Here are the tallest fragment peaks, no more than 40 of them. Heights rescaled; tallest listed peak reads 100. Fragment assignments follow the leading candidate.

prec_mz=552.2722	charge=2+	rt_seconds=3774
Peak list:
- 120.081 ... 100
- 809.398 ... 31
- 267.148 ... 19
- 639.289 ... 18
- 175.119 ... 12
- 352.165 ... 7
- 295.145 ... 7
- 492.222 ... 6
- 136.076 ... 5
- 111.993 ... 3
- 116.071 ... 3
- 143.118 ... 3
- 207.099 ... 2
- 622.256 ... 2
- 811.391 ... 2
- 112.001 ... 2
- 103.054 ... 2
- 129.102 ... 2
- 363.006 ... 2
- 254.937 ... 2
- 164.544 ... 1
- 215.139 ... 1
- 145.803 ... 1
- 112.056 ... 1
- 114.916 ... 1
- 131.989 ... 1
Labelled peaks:
- F immonium, 120.081
- y1, 175.119
- a2, 267.148
- b2, 295.145
- b3, 352.165
- y4, 492.222
- y5-17, 622.256
- y5, 639.289
- y7, 809.398
Potential peptides:
#1 FFGIFGMER 0.99
Intensity explained: 85%
Observed mass: 1102.530 Da
Stretches of unproven order: G6-E8

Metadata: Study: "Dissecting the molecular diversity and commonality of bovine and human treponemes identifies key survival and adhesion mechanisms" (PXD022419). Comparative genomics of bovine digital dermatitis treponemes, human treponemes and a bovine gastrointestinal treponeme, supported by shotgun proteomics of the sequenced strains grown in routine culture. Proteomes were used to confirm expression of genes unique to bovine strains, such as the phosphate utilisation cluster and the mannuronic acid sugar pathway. Experimental condition: organism: Treponema pedis; material: cell pellet. Digestion was done with trypsin. Analysis was carried out on Q Exactive.